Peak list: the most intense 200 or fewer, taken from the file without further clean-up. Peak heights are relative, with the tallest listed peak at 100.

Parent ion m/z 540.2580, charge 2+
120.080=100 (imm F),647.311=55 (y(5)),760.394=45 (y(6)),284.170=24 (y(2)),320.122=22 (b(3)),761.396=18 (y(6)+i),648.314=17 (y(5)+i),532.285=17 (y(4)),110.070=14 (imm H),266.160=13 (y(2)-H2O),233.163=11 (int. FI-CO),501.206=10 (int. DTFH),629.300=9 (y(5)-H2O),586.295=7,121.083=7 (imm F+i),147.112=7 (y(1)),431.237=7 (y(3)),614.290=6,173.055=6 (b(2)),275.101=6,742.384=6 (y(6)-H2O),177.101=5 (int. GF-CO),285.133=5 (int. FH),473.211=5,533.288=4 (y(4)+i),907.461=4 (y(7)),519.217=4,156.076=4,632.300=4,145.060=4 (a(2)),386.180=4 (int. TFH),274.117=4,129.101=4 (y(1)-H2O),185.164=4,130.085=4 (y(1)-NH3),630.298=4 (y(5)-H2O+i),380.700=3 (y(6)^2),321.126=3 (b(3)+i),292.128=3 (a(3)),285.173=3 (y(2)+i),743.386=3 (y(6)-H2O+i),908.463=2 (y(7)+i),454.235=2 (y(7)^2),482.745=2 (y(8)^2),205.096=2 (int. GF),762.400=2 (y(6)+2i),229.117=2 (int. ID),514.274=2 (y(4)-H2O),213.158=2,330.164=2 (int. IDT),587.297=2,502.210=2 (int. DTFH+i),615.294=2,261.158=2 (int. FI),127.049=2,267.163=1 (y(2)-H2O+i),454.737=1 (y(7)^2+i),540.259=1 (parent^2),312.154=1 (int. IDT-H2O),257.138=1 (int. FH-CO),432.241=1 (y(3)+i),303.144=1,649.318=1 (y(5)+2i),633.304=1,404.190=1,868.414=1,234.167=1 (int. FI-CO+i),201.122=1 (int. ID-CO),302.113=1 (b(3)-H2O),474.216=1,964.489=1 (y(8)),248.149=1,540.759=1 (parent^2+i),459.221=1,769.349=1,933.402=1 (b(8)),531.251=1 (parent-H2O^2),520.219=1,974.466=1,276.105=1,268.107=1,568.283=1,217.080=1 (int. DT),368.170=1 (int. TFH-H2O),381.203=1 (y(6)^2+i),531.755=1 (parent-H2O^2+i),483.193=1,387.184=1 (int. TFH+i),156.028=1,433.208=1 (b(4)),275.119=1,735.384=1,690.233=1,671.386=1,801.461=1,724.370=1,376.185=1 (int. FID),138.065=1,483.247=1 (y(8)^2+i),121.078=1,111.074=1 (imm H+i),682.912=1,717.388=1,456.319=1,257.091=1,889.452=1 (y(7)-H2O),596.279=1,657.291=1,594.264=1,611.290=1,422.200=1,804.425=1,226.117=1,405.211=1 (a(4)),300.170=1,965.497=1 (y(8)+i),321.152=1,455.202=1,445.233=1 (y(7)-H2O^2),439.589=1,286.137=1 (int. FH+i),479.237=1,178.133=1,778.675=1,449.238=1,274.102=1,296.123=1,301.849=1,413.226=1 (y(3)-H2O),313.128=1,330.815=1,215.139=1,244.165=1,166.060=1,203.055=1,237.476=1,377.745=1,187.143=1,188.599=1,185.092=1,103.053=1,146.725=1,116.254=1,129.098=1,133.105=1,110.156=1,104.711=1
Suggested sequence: DGFIDTFHK
Confidence in the match: 99%
PTMs: none
Elemental formula: C50H70N12O15
Matched intensity: 84%
Bonds covered: 8 of 8
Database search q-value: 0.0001
Protein match: Aconitate hydratase A (Fjoh_1952, A5FII8)
Neutral mass: 1078.501 Da

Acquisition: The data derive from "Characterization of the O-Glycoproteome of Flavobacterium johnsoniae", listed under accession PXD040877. Taxonomy: Flavobacterium johnsoniae UW101. Sample details: strain: UW101; material: soluble fraction; extract: SDS-PAGE gel bands, trypsin digest. The proteins had been digested by trypsin. MS instrument: Orbitrap Fusion Lumos.